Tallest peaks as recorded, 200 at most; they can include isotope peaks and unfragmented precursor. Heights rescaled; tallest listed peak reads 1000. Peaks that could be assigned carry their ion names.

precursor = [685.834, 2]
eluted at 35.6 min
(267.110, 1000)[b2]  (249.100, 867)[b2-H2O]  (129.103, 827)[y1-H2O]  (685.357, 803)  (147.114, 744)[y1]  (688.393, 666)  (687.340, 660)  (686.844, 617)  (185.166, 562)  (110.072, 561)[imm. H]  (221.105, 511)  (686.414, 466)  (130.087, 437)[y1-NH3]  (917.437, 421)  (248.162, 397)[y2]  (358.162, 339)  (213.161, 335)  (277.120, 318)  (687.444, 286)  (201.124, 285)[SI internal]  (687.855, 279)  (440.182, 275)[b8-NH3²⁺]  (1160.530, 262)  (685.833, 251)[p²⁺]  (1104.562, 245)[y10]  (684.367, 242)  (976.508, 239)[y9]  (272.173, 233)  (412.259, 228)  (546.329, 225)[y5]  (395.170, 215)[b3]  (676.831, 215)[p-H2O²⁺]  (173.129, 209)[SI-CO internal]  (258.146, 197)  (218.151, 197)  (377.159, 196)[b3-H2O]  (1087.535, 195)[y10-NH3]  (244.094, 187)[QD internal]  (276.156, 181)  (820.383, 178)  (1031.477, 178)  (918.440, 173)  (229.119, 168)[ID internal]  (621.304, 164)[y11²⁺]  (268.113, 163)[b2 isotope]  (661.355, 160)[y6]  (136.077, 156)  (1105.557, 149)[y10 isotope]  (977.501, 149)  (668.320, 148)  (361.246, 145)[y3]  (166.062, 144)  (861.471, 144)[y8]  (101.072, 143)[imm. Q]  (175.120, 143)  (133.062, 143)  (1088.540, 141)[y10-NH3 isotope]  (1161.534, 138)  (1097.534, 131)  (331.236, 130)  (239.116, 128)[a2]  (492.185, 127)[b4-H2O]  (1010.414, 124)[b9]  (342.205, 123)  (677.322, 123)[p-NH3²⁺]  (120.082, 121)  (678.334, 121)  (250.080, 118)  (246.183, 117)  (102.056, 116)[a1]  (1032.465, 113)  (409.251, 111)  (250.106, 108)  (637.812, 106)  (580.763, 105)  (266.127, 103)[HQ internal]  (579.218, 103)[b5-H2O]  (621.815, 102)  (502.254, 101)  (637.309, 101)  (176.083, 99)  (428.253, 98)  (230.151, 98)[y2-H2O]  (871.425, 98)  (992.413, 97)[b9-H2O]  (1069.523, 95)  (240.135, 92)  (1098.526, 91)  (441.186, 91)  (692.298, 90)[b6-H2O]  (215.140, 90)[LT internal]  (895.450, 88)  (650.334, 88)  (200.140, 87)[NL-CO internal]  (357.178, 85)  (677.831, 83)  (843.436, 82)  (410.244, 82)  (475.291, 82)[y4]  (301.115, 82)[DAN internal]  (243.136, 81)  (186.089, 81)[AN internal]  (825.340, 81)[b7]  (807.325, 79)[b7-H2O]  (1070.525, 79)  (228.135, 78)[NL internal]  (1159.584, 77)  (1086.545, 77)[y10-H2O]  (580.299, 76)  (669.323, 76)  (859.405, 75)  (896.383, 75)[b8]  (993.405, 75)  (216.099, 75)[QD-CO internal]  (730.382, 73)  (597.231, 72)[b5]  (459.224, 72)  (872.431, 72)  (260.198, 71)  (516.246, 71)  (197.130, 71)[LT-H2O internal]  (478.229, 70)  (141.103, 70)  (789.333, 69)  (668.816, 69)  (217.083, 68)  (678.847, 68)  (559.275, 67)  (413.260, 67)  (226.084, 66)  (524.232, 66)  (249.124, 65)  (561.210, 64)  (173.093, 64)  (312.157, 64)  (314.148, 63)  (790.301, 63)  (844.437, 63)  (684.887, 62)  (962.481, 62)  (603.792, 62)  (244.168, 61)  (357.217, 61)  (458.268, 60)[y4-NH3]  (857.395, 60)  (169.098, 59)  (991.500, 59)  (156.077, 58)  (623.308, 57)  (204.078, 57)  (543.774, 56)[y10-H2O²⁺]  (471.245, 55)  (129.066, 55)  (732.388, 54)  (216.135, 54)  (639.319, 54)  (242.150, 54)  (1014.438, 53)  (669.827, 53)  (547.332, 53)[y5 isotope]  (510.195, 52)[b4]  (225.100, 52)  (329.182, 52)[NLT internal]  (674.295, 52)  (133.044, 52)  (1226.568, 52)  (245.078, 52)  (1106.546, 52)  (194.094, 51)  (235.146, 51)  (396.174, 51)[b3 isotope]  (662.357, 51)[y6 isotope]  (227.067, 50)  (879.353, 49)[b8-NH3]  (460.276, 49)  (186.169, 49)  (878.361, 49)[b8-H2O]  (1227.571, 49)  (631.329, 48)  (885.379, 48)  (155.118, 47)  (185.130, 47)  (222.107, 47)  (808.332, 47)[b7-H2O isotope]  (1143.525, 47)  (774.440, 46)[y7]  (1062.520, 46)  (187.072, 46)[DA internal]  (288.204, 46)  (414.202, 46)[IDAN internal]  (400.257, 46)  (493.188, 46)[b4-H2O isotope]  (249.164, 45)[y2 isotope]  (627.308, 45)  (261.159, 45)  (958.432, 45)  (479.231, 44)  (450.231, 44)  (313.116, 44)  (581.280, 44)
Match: EHQDSIDANLTK
Chance of being right: 99%
Modified residues: none
Molecular formula: C56H91N17O23
Theoretical neutral mass: 1369.6474 Da
Intensity explained: 41%
Cleavages seen: 11 of 11
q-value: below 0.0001
Source protein: Slk19p (KER1, Q5ADT0)
Species: Candida albicans
Observed mass: 1369.653 Da
Order taken from the database: none

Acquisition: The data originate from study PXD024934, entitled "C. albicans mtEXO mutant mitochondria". The sample comes from Candida albicans. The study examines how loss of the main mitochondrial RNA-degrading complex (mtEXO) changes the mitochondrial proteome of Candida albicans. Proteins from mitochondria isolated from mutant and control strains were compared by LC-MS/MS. Recorded for this sample: material: isolated mitochondria; extract: FASP trypsin digest. Proteins were subjected to digestion with trypsin. The fragmentation method was HCD, and the measurements were made on LTQ Orbitrap Elite.